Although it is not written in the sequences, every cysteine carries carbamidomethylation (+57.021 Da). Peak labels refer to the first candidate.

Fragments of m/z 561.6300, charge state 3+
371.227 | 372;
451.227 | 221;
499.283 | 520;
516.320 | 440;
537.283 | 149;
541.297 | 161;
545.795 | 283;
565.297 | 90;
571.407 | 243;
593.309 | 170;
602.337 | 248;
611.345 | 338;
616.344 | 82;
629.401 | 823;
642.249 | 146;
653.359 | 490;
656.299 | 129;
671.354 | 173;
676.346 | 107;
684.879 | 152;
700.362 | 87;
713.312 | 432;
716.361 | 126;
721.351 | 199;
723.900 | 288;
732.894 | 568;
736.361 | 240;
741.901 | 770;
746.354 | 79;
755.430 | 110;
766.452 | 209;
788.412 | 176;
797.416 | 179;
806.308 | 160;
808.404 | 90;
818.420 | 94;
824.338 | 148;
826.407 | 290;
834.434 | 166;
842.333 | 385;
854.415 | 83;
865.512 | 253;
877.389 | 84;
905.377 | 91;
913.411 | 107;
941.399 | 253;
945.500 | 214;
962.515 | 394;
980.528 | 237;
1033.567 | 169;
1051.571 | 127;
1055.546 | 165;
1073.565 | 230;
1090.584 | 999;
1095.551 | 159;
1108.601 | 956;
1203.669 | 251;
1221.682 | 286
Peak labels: 516.320 [y4]; 629.401 [y5 +L]; 1051.571 [y9]; 1108.601 [y10 +G]; 1221.682 [y11 +L]; 611.345 [y11^2+]; 684.879 [y12^2+ +F]; 741.901 [y14^2+ +GG]; 842.333 [b9]; 941.399 [b10 +V]; 371.227 [y3-17]; 1033.567 [y9-18]; 1090.584 [y10-18]; 545.795 [y10-18^2+]; 1203.669 [y11-18]; 602.337 [y11-18^2+]; 732.894 [y14-18^2+]; 797.416 [y15-18^2+]
Best hit: AEGGFLGADVILQQLK and an aluminium ion in place of three protons (+23.958 Da), position not fixed by the fragments (90%)
Precursor neutral mass: 1681.868 Da

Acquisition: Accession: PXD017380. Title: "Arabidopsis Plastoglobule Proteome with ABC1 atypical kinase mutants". In terms of species, the sample is from Arabidopsis thaliana. Conditions of this sample: strain: Col-0; time: 2.5 weeks growth; medium: soil, 16 hour photoperiod. Digestion was done with trypsin. Instrument | Q Exactive.